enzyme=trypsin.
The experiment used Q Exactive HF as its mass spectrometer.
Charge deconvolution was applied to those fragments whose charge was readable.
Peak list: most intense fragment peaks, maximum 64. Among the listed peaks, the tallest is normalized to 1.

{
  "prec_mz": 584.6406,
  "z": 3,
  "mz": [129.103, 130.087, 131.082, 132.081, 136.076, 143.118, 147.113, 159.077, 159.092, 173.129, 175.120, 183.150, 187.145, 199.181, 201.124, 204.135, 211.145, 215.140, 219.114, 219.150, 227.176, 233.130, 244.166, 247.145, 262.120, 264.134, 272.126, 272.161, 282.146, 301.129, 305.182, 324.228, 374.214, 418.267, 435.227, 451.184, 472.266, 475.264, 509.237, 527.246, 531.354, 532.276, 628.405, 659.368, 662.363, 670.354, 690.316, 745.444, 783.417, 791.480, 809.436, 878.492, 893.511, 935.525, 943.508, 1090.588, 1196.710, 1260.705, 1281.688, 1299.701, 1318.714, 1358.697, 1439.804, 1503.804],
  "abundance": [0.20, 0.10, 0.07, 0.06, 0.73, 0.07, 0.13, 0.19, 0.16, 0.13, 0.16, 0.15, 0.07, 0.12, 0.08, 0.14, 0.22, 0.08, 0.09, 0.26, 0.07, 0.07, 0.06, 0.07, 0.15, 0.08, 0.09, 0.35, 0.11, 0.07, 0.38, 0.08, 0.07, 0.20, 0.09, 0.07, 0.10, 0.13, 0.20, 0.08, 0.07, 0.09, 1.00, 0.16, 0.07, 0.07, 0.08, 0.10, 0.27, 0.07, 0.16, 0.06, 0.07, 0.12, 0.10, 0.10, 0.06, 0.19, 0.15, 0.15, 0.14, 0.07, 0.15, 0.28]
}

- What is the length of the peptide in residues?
  17 residues in total.

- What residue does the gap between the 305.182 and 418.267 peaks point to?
  The peaks are 113.085 apart, matching leucine or isoleucine (L/I) with residue mass 113.084.

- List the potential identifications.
  TGLYPPSTGSYPLITGK (highly likely)

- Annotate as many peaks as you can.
  147.113	y1
204.135	y2
305.182	y3
418.267	y4
531.354	y5
628.405	y6
878.492	y8
935.525	y9
159.077	b2
272.161	b3
435.227	b4
532.276	b5
129.103	y1-H2O
130.087	y1-NH3
201.124	y4-NH3²⁺
1299.701	y13-H2O
131.082	a2
244.166	a3
183.150	PL-CO internal
187.145	IT-CO internal
199.181	LI-CO internal
211.145	PL internal
215.140	IT internal
227.176	LI internal
264.134	PPS-H2O internal
282.146	PPS internal
324.228	PLI internal
527.246	PPSTGS internal
136.076	immonium Y